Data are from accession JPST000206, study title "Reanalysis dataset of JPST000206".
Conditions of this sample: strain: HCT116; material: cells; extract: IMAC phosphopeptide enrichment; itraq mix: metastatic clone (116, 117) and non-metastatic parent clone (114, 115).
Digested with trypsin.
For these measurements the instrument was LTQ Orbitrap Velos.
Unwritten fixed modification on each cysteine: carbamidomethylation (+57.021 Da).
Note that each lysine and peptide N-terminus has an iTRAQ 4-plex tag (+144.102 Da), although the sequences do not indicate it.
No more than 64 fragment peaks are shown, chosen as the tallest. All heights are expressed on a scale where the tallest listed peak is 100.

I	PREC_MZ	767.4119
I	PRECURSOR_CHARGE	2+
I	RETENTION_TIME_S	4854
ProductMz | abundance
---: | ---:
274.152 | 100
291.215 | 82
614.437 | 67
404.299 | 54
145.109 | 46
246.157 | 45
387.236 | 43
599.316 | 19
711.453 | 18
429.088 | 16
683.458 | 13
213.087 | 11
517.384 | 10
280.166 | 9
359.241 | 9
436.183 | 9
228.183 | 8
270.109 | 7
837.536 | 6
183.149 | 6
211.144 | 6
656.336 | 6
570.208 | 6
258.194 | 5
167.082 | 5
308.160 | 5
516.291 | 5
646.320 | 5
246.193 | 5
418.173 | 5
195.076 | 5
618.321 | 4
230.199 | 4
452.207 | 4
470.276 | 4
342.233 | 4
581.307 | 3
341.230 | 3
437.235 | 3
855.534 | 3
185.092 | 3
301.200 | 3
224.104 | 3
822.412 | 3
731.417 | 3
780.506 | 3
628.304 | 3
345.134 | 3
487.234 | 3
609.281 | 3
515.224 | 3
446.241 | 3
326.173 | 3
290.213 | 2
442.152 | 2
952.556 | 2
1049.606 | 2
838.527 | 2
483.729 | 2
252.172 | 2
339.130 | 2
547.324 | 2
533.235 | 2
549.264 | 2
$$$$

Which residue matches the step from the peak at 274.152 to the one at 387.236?
Observed 113.084, residue mass 113.084, matched to leucine or isoleucine (L/I).

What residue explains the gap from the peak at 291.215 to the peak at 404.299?
Gap 113.084: leucine or isoleucine (L/I), residue mass 113.084.

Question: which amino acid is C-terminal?
Residue: lysine (K).

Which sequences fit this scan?
ELPDGPS[Phospho]PLLK
How sure: high, 99%
Could also be: none in contention

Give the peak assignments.
- 274.152: b1+
- 291.215: y1+
- 614.437: y4+
- 404.299: y2+
- 145.109: tag ion
- 246.157: a1+
- 387.236: b2+
- 599.316: b4+
- 683.458: y5-H3PO4+
- 213.087: int PD
- 517.384: y3+
- 359.241: a2+
- 270.109: int PDG
- 837.536: y7-H3PO4+
- 183.149: int LP-CO
- 211.144: int LP
- 656.336: b5+
- 342.233: y5-H3PO4++
- 581.307: b4-H2O+
- 185.092: int PD-CO
- 822.412: b7-H3PO4+
- 780.506: y6-H3PO4+
- 326.173: int LPD
- 952.556: y8-H3PO4+
- 1049.606: y9-H3PO4+
- 838.527: y7-H3PO4+ iso1

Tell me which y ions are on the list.
y1, y2, y3 and y4.